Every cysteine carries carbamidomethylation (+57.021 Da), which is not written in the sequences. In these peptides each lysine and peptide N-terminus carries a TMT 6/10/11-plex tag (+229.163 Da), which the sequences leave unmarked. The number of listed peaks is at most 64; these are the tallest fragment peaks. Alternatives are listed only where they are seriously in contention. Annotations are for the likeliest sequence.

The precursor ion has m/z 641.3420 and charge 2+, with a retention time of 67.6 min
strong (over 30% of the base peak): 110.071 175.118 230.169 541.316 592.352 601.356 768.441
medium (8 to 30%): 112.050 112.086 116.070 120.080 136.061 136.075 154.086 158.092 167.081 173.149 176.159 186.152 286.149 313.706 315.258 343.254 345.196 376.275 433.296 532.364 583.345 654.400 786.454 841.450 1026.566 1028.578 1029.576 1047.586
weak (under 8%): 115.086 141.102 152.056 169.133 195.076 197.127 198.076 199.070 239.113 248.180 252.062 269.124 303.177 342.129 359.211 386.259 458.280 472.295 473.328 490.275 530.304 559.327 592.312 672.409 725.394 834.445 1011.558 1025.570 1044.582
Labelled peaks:
intact tag	230.169
p-98^2	592.352
y1	175.118
b5-98	768.441
b3-98	541.316
b1	343.254
a1	315.258
y2-17	286.149
y1-17	158.092
y7-98	841.450
immonium R-17	112.086
b4-98	654.400
y4	530.304
b2	472.295
y2	303.177
Leading candidate: LES(+79.97)LNIQR [0.99]
Theoretical neutral mass: 1280.6693 Da
Matched intensity: 40%
Cleavages seen: 5 of 7
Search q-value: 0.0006
Taxon: Homo sapiens
Residues the ladder does not order: S3-L4, N5-I6

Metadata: organism=Homo sapiens. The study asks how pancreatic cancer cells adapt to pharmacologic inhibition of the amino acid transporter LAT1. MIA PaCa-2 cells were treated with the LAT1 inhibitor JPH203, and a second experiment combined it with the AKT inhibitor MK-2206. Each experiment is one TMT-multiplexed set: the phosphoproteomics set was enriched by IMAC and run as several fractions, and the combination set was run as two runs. The peptides result from digestion with trypsin. Mass spectrometer: Q Exactive.